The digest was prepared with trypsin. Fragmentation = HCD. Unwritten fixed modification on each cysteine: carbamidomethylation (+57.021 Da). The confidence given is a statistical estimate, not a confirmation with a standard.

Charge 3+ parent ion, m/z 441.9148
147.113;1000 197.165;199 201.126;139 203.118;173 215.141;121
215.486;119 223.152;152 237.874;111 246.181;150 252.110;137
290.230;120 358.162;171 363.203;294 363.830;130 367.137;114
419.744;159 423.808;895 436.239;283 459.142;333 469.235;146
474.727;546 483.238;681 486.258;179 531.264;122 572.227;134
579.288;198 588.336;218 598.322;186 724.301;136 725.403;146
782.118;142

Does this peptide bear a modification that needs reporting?
None to report.

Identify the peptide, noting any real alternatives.
* KIEDIHNDIVK	0.99

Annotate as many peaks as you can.
y1 at 147.113; y2 at 246.181; int(HN) at 252.110; int(IED) at 358.162; y6^2 at 363.203; int(HND) at 367.137; y7^2 at 419.744; p-17^3 at 436.239; b4-17 at 469.235; b8-17^2 at 474.727; b8^2 at 483.238; b4 at 486.258; b9-17^2 at 531.264; y5 at 588.336; y10^2 at 598.322; y6 at 725.403

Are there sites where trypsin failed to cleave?
The number of missed sites is 1: after K1.

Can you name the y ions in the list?
y1, y2, y5, y6, y7 and y10.

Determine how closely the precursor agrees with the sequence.
Calculated m/z 441.9137 implies an error of +2.4 ppm.